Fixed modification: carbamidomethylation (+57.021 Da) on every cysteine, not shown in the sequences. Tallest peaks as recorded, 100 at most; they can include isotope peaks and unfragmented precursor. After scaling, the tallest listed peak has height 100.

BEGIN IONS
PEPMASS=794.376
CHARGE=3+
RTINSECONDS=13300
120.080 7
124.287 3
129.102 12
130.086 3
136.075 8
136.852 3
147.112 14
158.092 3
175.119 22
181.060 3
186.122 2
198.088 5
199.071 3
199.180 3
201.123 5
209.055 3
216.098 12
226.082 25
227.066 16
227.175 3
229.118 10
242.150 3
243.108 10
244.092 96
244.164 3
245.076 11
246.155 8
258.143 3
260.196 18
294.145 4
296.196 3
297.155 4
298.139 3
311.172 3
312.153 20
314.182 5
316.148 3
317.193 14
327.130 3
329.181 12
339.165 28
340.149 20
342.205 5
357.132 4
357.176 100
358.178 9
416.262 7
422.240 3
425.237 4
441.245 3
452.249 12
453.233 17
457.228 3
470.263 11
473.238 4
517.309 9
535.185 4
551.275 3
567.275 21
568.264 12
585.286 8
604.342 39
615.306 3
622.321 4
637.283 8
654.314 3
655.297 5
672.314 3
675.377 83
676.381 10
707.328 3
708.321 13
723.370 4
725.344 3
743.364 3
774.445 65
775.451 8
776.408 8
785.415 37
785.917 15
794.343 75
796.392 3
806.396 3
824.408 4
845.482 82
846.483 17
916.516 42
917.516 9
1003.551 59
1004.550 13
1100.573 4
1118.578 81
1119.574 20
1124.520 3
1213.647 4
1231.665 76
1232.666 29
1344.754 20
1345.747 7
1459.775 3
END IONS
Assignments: 120.080 is imm. F, 129.102 is y1-H2O, 130.086 is y1-NH3, 147.112 is y1, 226.082 is b3-NH3, 243.108 is b3, 258.143 is y2-NH3, 422.240 is y3, 441.245 is b5, 551.275 is y4, 622.321 is y5, 723.370 is y6, 725.344 is b8-NH3, 806.396 is y7-H2O, 824.408 is y7, 1124.520 is y10
Ranking:
1. GANVVVSDTAEDVGNETTAEFQK (confidence 0.90)
Modified residues: none | Elemental formula: C99H157N27O41 | Theoretical neutral mass: 2380.1030 Da | Intensity explained: 7% | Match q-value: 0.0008 | Protein match: 15-hydroxyprostaglandin dehydrogenase [NAD(+)] (TRIADDRAFT_37607, B3RVY5) | Location: 31-53 | Observed mass: 2380.106 Da
Probably mixed in: QDILDSAAVASTVAAR/2 at m/z 794.42, with 175.119 is y1, 244.092 is b2, 246.155 is y2, 317.193 is y3, 357.176 is b3, 416.262 is y4, 470.263 is b4, 517.309 is y5, 585.286 is b5, 604.342 is y6, 672.314 is b6, 675.377 is y7, 774.445 is y8, 845.482 is y9, 916.516 is y10, 1003.551 is y11, 1118.578 is y12, 1231.665 is y13, 1344.754 is y14, 1459.775 is y15

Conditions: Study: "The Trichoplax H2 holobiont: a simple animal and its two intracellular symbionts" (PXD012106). The sample comes from Trichoplax sp. H2. Sample details: material: whole animals. Peptides were generated by digestion with trypsin. Fragmentation was carried out by HCD, with Q Exactive as the instrument.